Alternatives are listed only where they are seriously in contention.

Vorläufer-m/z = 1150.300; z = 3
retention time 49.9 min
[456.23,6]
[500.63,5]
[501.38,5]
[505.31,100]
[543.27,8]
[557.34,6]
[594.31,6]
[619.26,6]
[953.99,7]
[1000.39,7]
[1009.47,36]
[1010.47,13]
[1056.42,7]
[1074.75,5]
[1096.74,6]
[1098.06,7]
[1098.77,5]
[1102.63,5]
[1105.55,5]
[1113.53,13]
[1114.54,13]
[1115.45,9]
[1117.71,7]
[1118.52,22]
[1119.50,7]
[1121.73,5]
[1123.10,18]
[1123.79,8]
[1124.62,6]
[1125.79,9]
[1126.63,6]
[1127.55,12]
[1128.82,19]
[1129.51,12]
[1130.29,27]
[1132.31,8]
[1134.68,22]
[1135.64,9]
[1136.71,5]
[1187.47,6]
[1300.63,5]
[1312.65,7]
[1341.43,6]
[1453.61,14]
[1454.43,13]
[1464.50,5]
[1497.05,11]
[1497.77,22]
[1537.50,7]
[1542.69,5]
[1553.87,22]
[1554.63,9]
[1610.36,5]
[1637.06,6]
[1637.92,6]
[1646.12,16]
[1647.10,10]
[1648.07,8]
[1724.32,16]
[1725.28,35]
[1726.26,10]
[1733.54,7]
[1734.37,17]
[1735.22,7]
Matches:
  (tmt)-LISPESTVMLLEAQAATGGIIDPHRNEK(tmt), confident
Modifications: a TMT 6/10/11-plex tag on the N-terminus and a TMT 6/10/11-plex tag on K28
Intensity explained: 38%
Cleavages seen: 11 of 27
Ion assignments:
mz,ion
456.23,b2
505.31,y2
543.27,b3
953.99,y16^2
1009.47,y6
1010.47,y6 iso1
1056.42,b8
1123.10,y19-NH3^2 or y19-H2O^2
1187.47,b9
1300.63,b10
1453.61,y25^2
1497.77,y26^2
1537.50,b27^2
1542.69,b12
1553.87,y27^2
1637.06,y13
1637.92,y13 iso1

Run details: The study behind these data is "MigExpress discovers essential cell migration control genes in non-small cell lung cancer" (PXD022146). Taxonomy: Homo sapiens. Conditions of this sample: material: cultured cells (cell lysate); medium: RPMI with 10% FBS. enzyme=trypsin. Note that the data were acquired on Orbitrap Fusion Lumos with CID fragmentation. Fragment tolerance: 0.5 m/z.